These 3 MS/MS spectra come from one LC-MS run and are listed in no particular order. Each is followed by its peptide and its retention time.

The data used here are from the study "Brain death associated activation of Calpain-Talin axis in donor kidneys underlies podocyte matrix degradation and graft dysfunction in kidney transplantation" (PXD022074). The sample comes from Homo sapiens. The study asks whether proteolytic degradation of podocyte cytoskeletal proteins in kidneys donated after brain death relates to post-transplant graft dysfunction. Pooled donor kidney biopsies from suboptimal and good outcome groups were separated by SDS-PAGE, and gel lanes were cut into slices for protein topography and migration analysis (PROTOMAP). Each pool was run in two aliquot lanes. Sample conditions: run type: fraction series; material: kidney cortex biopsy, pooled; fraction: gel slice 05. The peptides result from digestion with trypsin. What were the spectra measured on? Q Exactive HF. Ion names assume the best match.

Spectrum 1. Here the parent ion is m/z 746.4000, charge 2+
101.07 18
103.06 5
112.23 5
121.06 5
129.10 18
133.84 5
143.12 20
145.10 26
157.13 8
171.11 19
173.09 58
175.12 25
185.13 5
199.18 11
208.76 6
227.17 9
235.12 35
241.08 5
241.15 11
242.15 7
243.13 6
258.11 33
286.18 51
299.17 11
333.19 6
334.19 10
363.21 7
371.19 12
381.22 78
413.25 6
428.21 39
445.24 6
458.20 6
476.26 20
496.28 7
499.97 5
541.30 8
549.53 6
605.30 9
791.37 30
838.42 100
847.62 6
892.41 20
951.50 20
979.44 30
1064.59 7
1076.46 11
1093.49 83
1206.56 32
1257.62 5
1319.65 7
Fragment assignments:
y3 +PHK	381.22
y6²⁺ +SC[Carbamidomethyl]I	371.19
y7 +P	838.42
y8 +L	951.50
y8²⁺	476.26
y9 +L	1064.59
b2 +AV	171.11
b3 +Q	299.17
b4 +E	428.21
b5 +L	541.30
y1-H2O	129.10
y3-H2O	363.21
a2	143.12
Q immonium	101.07
Leading candidate: AVQELLPSC[Carbamidomethyl]IPHK
Assignment confidence: 99%
Other candidates: none close
Eluted at 43.6 min

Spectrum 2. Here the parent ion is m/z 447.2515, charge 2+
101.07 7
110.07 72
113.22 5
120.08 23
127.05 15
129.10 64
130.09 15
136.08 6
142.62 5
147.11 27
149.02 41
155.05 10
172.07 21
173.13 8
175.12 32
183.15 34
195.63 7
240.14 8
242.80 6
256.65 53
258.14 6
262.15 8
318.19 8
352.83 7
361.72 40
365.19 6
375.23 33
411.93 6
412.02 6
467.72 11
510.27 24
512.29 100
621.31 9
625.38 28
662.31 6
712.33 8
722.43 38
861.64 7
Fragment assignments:
y1 +R	175.12
y2 +S	262.15
y3 +L	375.23
y4 +H	512.29
y4²⁺	256.65
y5 +L	625.38
y6 +P	722.43
y6²⁺	361.72
b2 +GN	172.07
b2-NH3	155.05
b4-NH3	365.19
H immonium	110.07
Leading candidate: GNPLHLSR
Assignment confidence: 99%
Other candidates: none close
Eluted at 27.9 min

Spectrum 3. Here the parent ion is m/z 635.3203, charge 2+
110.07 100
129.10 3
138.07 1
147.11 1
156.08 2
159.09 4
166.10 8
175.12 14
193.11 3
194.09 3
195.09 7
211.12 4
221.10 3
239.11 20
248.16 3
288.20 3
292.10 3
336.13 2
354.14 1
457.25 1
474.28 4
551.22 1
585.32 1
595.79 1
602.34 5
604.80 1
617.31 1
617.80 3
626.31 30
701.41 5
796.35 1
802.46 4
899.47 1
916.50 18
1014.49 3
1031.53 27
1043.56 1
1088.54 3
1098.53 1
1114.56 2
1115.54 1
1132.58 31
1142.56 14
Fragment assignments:
y1 +R	175.12
y2 +L	288.20
y3 +W	474.28
y4 +Q	602.34
y5 +V	701.41
y6 +T	802.46
y7 +N	916.50
y8 +D	1031.53
y9 +T	1132.58
b2 +HT	239.11
b3 +D	354.14
b7	796.35
y3-NH3	457.25
y4-NH3	585.32
y7-NH3	899.47
y8-NH3	1014.49
y9-H2O	1114.56
y9-NH3	1115.54
b2-H2O	221.10
b3-H2O	336.13
b5-H2O	551.22
a2	211.12
prec-H2O²⁺	626.31
H immonium	110.07
W immonium	159.09
Leading candidate: HTDNTVQWLR
Assignment confidence: 99%
Other candidates: none close
Eluted at 37.6 min